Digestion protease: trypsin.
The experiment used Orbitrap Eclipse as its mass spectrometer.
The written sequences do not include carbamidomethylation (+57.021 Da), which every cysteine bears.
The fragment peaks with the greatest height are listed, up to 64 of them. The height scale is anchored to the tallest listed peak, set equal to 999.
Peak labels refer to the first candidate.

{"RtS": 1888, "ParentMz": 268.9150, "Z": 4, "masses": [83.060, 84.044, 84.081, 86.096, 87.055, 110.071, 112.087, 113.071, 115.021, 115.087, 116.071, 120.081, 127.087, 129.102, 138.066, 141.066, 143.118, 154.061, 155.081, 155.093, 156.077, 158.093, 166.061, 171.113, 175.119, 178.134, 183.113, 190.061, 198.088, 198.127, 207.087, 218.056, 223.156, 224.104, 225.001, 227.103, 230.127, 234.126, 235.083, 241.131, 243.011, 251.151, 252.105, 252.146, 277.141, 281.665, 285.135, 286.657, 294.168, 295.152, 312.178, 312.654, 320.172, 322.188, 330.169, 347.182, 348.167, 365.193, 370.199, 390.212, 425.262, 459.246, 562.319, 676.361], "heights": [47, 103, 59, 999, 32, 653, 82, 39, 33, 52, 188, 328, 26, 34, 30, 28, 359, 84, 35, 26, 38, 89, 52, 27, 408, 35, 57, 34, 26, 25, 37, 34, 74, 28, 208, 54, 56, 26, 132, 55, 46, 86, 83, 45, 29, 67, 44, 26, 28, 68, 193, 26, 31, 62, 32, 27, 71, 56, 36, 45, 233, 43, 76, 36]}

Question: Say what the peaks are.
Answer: 175.12 [y1 +R] | 312.18 [y2 +H] | 425.26 [y3 +L] | 562.32 [y4 +H] | 281.67 [y4^2+] | 676.36 [y5 +N] | 171.11 [b2 +LG] | 158.09 [y1-NH3] | 294.17 [y2-H2O] | 295.15 [y2-NH3] | 330.17 [y5-NH3^2+] | 143.12 [a2] | 223.16 [int HL-CO] | 251.15 [int HL] | 365.19 [int LNH] | 86.10 [imm L/I] | 87.06 [imm N] | 110.07 [imm H] | 112.09 [imm R-NH3]

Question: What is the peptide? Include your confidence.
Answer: LGLLNHLHR, 99%

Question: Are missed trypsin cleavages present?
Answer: The peptide contains none.

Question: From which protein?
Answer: Phosphodiesterase (TGME49_280410, A0A125YZR8), residues 899 to 907.

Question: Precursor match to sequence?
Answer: +0.7 ppm, based on a calculated m/z of 268.9148.

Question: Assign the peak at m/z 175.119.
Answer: m/z 175.119 is y1: the last residue (R), charge 1+.